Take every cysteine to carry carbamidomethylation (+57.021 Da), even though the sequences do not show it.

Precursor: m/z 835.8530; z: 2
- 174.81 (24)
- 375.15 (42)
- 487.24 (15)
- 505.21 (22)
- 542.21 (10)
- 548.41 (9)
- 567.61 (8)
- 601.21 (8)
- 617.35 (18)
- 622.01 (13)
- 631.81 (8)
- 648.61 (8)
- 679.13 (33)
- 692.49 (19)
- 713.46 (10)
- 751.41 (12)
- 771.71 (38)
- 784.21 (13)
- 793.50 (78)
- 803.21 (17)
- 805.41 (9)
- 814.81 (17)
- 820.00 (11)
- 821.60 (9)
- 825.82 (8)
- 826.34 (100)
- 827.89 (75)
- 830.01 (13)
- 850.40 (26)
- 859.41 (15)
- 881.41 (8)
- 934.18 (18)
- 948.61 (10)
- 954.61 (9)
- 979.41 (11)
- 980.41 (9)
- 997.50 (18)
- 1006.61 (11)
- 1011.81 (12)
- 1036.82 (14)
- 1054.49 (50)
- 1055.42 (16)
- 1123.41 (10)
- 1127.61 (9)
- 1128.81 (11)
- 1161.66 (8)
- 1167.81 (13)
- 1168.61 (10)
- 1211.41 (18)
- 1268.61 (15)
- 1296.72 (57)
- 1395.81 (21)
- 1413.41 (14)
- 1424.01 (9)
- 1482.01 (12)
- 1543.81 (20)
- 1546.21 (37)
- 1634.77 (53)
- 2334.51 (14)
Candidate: KMDELGFGNCTNER (0.99)
Modifications: only the fixed ones
Formula: C67H107N21O25S2
Mass error: -16.4 ppm
Backbone bonds with an ion: 8 of 13
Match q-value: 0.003
Source protein: succinate dehydrogenase (sdhB1, A0A975GP49)
Location: 211-224
Stretches of unproven order: M2-D3, C10-R14
Fragment annotation: {"375.15": "b3", "487.24": "b4-NH3", "617.35": "b5", "679.13": "y5", "771.71": "y13²⁺", "793.50": "y6", "821.60": "b7", "850.40": "y7", "979.41": "y8-H2O", "997.50": "y8", "1054.49": "y9", "1055.42": "y9 isotope", "1167.81": "y10", "1168.61": "y10 isotope", "1296.72": "y11"}

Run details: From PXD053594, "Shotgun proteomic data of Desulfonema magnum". The sample comes from Desulfonema magnum str. Montpellier. Cell pellets lysed in urea/thiourea buffer, reduced, alkylated, in-solution trypsin digest (1 µg); nanoLC trap-column with 25 cm C18 column, 240 min gradient; captive spray ESI, amaZon speed ETD ion trap, positive mode, top-20 MS/MS. Experimental condition: material: cells; medium: 4-hydroxybenzoate; extract: whole-cell lysate, in-solution tryptic digest (shotgun). Cleavage enzyme: trypsin. The mass spectrometer was Bruker Daltonics amaZon series. The fragment scans are low resolution (about ±0.5 m/z).